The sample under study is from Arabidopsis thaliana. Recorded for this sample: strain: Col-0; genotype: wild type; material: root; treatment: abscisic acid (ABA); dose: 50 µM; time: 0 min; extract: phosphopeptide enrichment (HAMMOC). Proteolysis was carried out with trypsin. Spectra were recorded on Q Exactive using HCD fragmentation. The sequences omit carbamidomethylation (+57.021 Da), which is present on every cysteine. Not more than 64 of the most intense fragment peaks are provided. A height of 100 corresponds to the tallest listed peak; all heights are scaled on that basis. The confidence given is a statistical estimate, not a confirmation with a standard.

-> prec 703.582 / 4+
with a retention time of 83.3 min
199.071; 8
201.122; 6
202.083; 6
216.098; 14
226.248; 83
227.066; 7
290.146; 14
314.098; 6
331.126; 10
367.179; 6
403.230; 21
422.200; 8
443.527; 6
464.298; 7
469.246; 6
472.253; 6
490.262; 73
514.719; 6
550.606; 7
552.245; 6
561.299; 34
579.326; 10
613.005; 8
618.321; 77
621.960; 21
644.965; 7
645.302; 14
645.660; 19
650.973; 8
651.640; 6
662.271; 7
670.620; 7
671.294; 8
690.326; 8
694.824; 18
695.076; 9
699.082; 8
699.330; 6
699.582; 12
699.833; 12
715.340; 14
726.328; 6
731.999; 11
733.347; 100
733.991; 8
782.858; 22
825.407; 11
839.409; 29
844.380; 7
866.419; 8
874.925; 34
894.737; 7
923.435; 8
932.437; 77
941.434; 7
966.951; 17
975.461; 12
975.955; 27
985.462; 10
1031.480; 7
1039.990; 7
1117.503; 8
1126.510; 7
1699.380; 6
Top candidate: IGIAHSPAW(diox)FEAHDLADSQDGASIDR
ID confidence: long shot, 35%
Runners-up: anything else (likely, 65%)
Fragment matches: y2 at 290.146, y3 at 403.230, y4 at 490.262, y5 at 561.299, y6 at 618.321, y7 at 733.347, y7²⁺ at 367.179, b6 at 579.326, b14²⁺ at 782.858, b15²⁺ at 839.409, b16²⁺ at 874.925, b17²⁺ at 932.437, b17³⁺ at 621.960, b18²⁺ at 975.955, b18³⁺ at 650.973, b19²⁺ at 1039.990, b20³⁺ at 731.999, y4-H2O at 472.253, y7-H2O at 715.340, y8-NH3 at 844.380, y8-H2O²⁺ at 422.200, b17-H2O²⁺ at 923.435, b18-H2O²⁺ at 966.951, b21-NH3²⁺ at 1117.503, precursor-H2O⁴⁺ at 699.082, precursor-NH3⁴⁺ at 699.330, SI internal at 201.122, SQ internal at 216.098, DSQ internal at 331.126, precursor-NH3⁴⁺ 13C at 699.582, precursor-NH3⁴⁺ 13C2 at 699.833